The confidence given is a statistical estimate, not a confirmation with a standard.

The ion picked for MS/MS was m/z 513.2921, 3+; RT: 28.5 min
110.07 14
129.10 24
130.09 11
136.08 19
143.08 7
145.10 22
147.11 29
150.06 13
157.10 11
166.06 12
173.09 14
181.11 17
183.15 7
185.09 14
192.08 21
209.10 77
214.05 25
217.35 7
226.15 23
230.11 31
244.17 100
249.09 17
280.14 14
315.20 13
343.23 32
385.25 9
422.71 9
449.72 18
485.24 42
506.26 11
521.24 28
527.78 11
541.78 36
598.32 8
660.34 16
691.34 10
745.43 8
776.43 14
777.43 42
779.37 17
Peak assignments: 147.11 -> y(1) +K, 244.17 -> y(2) +P, 343.23 -> y(3) +V, 209.10 -> b(2) +AH, 280.14 -> b(3) +A, 449.72 -> b(9)++, 485.24 -> b(10)++ +A, 541.78 -> b(11)++ +L, 598.32 -> b(12)++ +I, 129.10 -> y(1)-H2O, 130.09 -> y(1)-NH3, 226.15 -> y(2)-H2O, 181.11 -> a(2), 143.08 -> int. AA, 110.07 -> imm H
Interpretation: AHAAAQPHNALIVPK
Reliability: 99%
Modifications: none
Chemical formula: C69H112N22O18
Monoisotopic mass: 1536.8525 Da
Share of listed intensity explained: 53%
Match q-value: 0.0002
Organism: Phaffia rhodozyma
Residues the ladder does not order: A1-H2, A4-N9

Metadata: Biological source: Phaffia rhodozyma. Sample conditions: strain: CBS 6938; genotype: wild type; material: cells; time: 12 h culture; extract: K-ε-GG ubiquitin remnant peptide enrichment. Digest: trypsin. Spectra from Q Exactive HF-X, fragmentation method HCD.